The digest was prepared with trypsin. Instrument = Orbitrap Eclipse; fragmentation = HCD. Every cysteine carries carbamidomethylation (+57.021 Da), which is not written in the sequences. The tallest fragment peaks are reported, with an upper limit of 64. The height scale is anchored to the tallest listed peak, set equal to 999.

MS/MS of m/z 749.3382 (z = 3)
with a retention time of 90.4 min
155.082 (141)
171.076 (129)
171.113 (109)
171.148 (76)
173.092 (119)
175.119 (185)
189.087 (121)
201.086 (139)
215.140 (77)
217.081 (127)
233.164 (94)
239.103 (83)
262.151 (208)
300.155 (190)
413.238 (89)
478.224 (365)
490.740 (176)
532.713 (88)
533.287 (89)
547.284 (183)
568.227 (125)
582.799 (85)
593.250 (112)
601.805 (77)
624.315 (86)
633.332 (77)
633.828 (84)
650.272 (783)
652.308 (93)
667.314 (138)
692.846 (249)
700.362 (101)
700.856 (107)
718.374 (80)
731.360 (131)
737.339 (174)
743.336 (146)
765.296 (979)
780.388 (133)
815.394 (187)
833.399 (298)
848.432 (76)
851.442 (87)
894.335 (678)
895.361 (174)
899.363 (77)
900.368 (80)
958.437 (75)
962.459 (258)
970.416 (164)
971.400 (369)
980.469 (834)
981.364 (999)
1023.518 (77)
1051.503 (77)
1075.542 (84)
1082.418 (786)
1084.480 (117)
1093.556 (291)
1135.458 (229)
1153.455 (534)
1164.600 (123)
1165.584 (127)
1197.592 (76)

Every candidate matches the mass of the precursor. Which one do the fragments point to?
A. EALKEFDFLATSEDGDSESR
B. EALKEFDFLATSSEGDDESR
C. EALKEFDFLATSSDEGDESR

Select A (EALKEFDFLATSEDGDSESR).

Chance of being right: 99%
Annotation:
171.076: int. TS-H2O
173.092: a2+
175.119: y1+
189.087: int. TS
201.086: b2+
217.081: int. SE
262.151: y2+
478.224: y4+
490.740: b8++
532.713: y10-H2O++
547.284: b9++
568.227: y11-H2O++
582.799: b10++
593.250: y5+
624.315: b11-H2O++
650.272: y6+
700.362: b6-H2O+
718.374: b6+
743.336: p-H2O+++
765.296: y7+
815.394: b7-H2O+
833.399: b7+
894.335: y8+
962.459: b8-H2O+
980.469: b8+
981.364: y9+
1075.542: b9-H2O+
1082.418: y10+
1093.556: b9+
1135.458: y11-H2O+
1153.455: y11+
1164.600: b10+